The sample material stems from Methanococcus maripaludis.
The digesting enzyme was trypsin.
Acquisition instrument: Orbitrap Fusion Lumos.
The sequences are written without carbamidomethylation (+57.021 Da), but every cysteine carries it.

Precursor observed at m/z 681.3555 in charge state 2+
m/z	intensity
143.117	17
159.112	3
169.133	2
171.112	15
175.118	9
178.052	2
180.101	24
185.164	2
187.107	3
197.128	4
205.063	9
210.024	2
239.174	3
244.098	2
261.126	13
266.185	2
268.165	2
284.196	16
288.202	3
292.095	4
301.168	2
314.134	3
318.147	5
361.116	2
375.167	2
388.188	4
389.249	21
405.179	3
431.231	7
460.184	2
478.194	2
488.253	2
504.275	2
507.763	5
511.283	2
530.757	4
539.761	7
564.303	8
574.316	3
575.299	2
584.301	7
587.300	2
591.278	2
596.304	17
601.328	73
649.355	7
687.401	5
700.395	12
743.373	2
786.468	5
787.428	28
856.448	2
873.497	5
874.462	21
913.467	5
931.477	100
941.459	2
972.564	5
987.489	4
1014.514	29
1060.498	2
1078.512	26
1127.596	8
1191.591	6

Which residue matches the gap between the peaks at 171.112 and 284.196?
A residue mass of 113.084, that of leucine or isoleucine (L/I), matches the observed gap of 113.084.

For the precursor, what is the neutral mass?
The value is 1360.696 Da, the product of (m/z − 1.00728) and 2.

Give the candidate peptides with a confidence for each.
#1 AVIM[+15.9949]GSSVPDTLR (very strong, 99%)

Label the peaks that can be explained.
931.477 = y9, 601.328 = y5, 1014.514 = y10-CH4SO, 787.428 = y7, 1078.512 = y10, 389.249 = y3, 874.462 = y8, 596.304 = y11^2, 143.117 = a2, 284.196 = b3, 171.112 = b2, 261.126 = int. IM[+15.9949], 700.395 = y6, 205.063 = int. M[+15.9949]G, 175.118 = y1, 564.303 = y11-CH4SO^2, 1127.596 = y11-CH4SO, 539.761 = y10^2, 584.301 = y5-NH3, 649.355 = p-CH4SO^2, 431.231 = b4, 1191.591 = y11, 913.467 = y9-H2O, 318.147 = int. IM[+15.9949]G, 507.763 = y10-CH4SO^2, 197.128 = int. VP, 530.757 = y10-H2O^2, 292.095 = int. M[+15.9949]GS, 187.107 = int. SV, 288.202 = y2, 405.179 = int. IM[+15.9949]GS, 159.112 = int. SV-CO, 314.134 = int. PDT, 856.448 = y8-H2O, 743.373 = b8-H2O, 169.133 = int. VP-CO, 587.300 = y11-H2O^2, 488.253 = b5, 504.275 = y4, 266.185 = b3-H2O, 1060.498 = y10-H2O, 511.283 = b6-CH4SO

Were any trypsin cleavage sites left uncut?
Missed sites: 0.